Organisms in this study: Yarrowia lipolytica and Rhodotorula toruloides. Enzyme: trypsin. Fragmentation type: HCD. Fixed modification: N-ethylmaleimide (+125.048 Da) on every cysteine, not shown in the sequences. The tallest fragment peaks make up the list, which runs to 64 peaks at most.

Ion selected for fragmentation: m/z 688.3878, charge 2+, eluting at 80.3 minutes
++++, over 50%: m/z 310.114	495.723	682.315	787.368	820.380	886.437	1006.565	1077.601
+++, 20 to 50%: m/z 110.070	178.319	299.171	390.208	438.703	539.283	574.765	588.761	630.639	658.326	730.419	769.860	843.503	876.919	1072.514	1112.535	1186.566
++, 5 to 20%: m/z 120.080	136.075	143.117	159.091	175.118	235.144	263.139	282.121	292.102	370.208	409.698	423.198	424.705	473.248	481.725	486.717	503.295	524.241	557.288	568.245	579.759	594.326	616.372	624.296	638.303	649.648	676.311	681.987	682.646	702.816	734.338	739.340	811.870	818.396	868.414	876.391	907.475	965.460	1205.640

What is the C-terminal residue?
R (arginine).

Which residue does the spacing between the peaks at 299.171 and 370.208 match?
The gap equals 71.037 and corresponds to alanine (A), which has a residue mass of 71.037.

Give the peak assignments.
175.118 = y1 +R, 390.208 = y3 +SQ, 503.295 = y4 +I, 616.372 = y5 +L, 730.419 = y6 +N, 843.503 = y7 +L, 1006.565 = y8 +Y, 1077.601 = y9 +A, 299.171 = b3 +GLQ, 370.208 = b4 +A, 594.326 = y10-H2O++, 143.117 = a2, 136.075 = Y immonium

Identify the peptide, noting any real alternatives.
GLQAYLNLISQR, 0.99
Probably co-isolated: DGHLTASGHNWVEGQGSGPR [z=3] - 310.114 = b3, 423.198 = b4, 473.248 = y5, 524.241 = b5, 658.326 = y7, 682.315 = b7, 739.340 = b8, 787.368 = y8, 876.391 = b9, 886.437 = y9, 1072.514 = y10